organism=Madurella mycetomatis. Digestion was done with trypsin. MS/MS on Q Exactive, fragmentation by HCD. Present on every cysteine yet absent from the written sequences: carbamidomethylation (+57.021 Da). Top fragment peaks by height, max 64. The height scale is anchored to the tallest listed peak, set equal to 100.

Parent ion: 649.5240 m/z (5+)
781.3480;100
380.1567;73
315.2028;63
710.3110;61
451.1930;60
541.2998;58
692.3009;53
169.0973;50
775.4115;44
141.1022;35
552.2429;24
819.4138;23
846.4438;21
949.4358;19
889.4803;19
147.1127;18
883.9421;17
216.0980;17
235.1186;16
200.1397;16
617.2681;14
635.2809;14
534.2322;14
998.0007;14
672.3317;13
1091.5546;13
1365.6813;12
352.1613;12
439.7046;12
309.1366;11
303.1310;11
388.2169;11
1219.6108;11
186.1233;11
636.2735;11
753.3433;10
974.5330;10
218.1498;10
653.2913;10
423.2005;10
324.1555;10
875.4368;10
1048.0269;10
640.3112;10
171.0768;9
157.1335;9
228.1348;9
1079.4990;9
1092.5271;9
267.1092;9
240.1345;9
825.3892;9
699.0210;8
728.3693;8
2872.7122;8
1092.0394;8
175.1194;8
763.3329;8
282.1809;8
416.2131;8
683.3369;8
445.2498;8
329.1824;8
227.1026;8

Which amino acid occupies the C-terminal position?
It is lysine (K).

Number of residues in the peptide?
Length: 31 residues.

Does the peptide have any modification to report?
Yep: acetylation on the N-terminus.

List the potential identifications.
[+42.0106]-AEHATTGAPALSTNIESGKFDEKAPHPEPAK (prob. 99%)

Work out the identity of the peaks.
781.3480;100 [b8]
380.1567;73 [b3]
315.2028;63 [y3]
710.3110;61 [b7]
451.1930;60 [b4]
541.2998;58 [y5]
692.3009;53 [b7-H2O]
169.0973;50 [internal AP]
775.4115;44 [y7]
141.1022;35 [internal AP-CO]
552.2429;24 [b5]
819.4138;23 [y15^2]
846.4438;21 [y8]
949.4358;19 [b10]
889.4803;19 [unknown]
147.1127;18 [y1]
883.9421;17 [y16^2]
216.0980;17 [internal TN]
235.1186;16 [internal PH]
200.1397;16 [y2-H2O]
617.2681;14 [unknown]
635.2809;14 [b6-H2O]
534.2322;14 [b5-H2O]
998.0007;14 [unknown]
672.3317;13 [unknown]
1091.5546;13 [y20^2]
1365.6813;12 [y12]
352.1613;12 [a3]
439.7046;12 [b9^2]
309.1366;11 [unknown]
303.1310;11 [internal STN]
388.2169;11 [unknown]
1219.6108;11 [unknown]
186.1233;11 [internal GK]
636.2735;11 [unknown]
753.3433;10 [unknown]
974.5330;10 [y9]
218.1498;10 [y2]
653.2913;10 [b6]
423.2005;10 [a4]
324.1555;10 [internal PEP]
875.4368;10 [y16-NH3^2]
1048.0269;10 [y19^2]
640.3112;10 [unknown]
171.0768;9 [unknown]
157.1335;9 [unknown]
228.1348;9 [internal NI]
1079.4990;9 [unknown]
1092.5271;9 [unknown]
267.1092;9 [internal EH]
240.1345;9 [internal APA]
825.3892;9 [unknown]
699.0210;8 [y19^3]
728.3693;8 [unknown]
2872.7122;8 [unknown]
1092.0394;8 [unknown]
175.1194;8 [unknown]
763.3329;8 [b8-H2O]
282.1809;8 [internal PAL]
416.2131;8 [internal LSTN]
683.3369;8 [y12^2]
445.2498;8 [unknown]
329.1824;8 [internal TNI]
227.1026;8 [internal PE]

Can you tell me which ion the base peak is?
Identity of m/z 781.3480: b8 - the first 8 residues (AEHATTGA), charge 1+.

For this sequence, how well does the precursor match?
The theoretical value, m/z 649.5242, yields a relative error of -0.2 ppm.